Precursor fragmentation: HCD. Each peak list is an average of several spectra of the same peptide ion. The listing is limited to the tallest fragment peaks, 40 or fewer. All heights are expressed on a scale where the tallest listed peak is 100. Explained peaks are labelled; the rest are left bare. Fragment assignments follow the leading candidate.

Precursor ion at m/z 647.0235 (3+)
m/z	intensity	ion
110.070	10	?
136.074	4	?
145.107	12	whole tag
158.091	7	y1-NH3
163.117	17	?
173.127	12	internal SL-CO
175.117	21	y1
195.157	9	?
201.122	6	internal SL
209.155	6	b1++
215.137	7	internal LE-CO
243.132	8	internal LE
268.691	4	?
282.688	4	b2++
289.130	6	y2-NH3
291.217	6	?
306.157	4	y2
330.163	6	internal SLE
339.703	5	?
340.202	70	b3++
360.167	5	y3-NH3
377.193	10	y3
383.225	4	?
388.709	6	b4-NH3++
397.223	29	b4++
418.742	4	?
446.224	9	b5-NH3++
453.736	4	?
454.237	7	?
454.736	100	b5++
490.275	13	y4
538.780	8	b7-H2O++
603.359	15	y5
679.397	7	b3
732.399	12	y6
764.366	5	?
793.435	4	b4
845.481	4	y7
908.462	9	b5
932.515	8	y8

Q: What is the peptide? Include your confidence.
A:
#1 [+144.1021]-K[+144.1021]FDNDVSLEIIAMR, probability 0.99

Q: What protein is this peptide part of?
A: ATP-dependent zinc metalloprotease FTSH 2, chloroplastic (FTSH2, O80860), residues 414 to 427.